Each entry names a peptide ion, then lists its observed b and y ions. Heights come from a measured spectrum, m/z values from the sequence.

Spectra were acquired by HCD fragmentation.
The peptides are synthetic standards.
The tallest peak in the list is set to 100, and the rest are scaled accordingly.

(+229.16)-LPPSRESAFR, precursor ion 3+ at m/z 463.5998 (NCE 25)
175.119[51] [y1]  322.187[7] [y2]  343.254[73] [b1]  383.204[4] [y6++]  390.750[27] [b5++]
393.224[7] [y3]  440.307[5] [b2]  455.271[14] [b6++]  480.257[26] [y4]  498.787[8] [b7++]
523.773[96] [y9++]  534.306[47] [b8++]  607.840[100] [b9++]  609.299[39] [y5]  624.392[8] [b4]

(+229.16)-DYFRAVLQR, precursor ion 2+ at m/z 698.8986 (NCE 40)
175.119[100] [y1]  303.178[6] [y2]  345.197[46] [b1]  406.219[8] [b4++]  416.262[6] [y3]
441.737[4] [b5++]  445.272[4] [y7++]  491.271[5] [b6++]  508.260[15] [b2]  515.330[5] [y4]
526.804[66] [y8++]  547.813[6] [b7++]  586.367[17] [y5]  611.843[10] [b8++]  655.329[8] [b3]
811.430[4] [b4]  981.536[3] [b6]  1052.600[2] [y8]  1094.620[4] [b7]

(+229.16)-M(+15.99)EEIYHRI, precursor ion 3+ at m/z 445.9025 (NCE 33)
132.102[1] [y1]  213.135[13] [y3++]  288.203[12] [y2]  294.666[22] [y4++]  351.208[4] [y5++]
377.206[19] [b1]  425.262[68] [y3]  480.251[1] [y7++]  506.248[38] [b2]  588.325[100] [y4]
635.291[47] [b3]  701.409[16] [y5]  748.375[12] [b4]  830.452[2] [y6]  959.495[1] [y7]

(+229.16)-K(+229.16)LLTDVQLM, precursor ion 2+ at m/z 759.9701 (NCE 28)
150.058[3] [y1]  263.142[5] [y2]  391.201[3] [y3]  457.826[2] [b4++]  515.339[32] [b5++]
564.873[16] [b6++]  587.428[2] [b1]  628.903[100] [b7++]  685.445[71] [b8++]  700.512[1] [b2]
813.596[2] [b3]  914.644[1] [b4]  1029.671[4] [b5]  1128.739[5] [b6]  1256.798[4] [b7]

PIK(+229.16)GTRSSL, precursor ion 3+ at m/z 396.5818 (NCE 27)
132.102[2] [y1]  211.144[5] [b2]  284.705[7] [b3++]  489.301[100] [y7++]  528.822[3] [b8++]
545.843[40] [y8++]  563.315[1] [y5]  620.336[12] [y6]

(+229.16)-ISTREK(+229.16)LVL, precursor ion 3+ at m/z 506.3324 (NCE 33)
132.102[50] [y1]  231.170[35] [y2]  343.254[46] [b1]  344.221[58] [b4++]  408.742[23] [b5++]
430.286[38] [b2]  531.334[27] [b3]  544.355[19] [y7++]  587.871[100] [y8++]  643.913[19] [b7++]
701.512[35] [y4]  830.555[15] [y5]

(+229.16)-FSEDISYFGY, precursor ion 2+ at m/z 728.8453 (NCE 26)
182.081[20] [y1]  239.103[19] [y2]  386.171[20] [y3]  708.340[25] [b4]  821.424[27] [b5]
908.456[67] [b6]  1071.520[100] [b7]  1218.588[21] [b8]  1275.609[13] [b9]

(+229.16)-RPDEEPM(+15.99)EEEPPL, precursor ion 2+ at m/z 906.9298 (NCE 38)
229.155[95] [y2]  326.207[100] [y3]  386.271[13] [b1]  477.248[5] [b6++]  550.766[3] [b7++]
584.293[2] [y5]  598.351[22] [b3]  615.287[4] [b8++]  679.808[6] [b9++]  713.335[3] [y6]
727.394[5] [b4]  744.330[6] [b10++]  792.856[2] [b11++]  856.436[13] [b5]  1358.610[2] [b9]
1487.652[2] [b10]

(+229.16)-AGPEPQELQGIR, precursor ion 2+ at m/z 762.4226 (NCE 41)
175.119[47] [y1]  288.203[4] [y2]  301.207[51] [b1]  345.224[14] [y3]  358.229[40] [b2]
422.238[2] [y7++]  455.282[7] [b3]  473.283[10] [y4]  584.324[100] [b4]  586.367[38] [y5]
681.377[5] [b5]  715.410[9] [y6]  809.435[17] [b6]  843.468[4] [y7]  938.478[28] [b7]
940.521[79] [y8]  1051.562[11] [b8]  1069.564[4] [y9]  1166.616[12] [y10]  1179.621[3] [b9]
1223.638[20] [y11]  1236.642[3] [b10]

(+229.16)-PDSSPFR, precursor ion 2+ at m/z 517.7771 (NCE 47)
175.119[100] [y1]  419.240[15] [y3]  442.250[39] [b2]  506.272[8] [y4]  529.282[25] [b3]
593.304[60] [y5]  616.314[50] [b4]  708.331[6] [y6]

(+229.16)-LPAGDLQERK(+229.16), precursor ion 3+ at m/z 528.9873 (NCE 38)
266.692[10] [y2++]  331.213[2] [y3++]  343.254[54] [b1]  376.276[12] [y1]  395.243[2] [y4++]
451.785[100] [y5++]  509.298[2] [y6++]  511.344[3] [b3]  532.377[2] [y2]  537.809[2] [y7++]
568.366[3] [b4]  573.327[3] [y8++]  605.343[2] [b9++]  621.854[76] [y9++]  683.393[28] [b5]
796.477[3] [b6]

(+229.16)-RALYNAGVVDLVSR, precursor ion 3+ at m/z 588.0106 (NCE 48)
175.119[87] [y1]  193.639[45] [b1++]  229.158[21] [b2++]  262.151[26] [y2]  285.700[15] [b3++]
361.219[20] [y3]  367.232[17] [b4++]  386.271[16] [b1]  424.253[75] [b5++]  457.308[8] [b2]
459.772[23] [b6++]  474.303[100] [y4]  488.282[63] [b7++]  537.817[15] [b8++]  570.393[10] [b3]
587.351[4] [b9++]  589.330[31] [y5]  644.864[15] [b10++]  688.399[22] [y6]  733.456[8] [b4]
787.467[5] [y7]  844.489[9] [y8]  847.499[12] [b5]  915.526[5] [y9]  918.536[4] [b6]
975.557[15] [b7]  1074.626[2] [b8]  1288.721[2] [b10]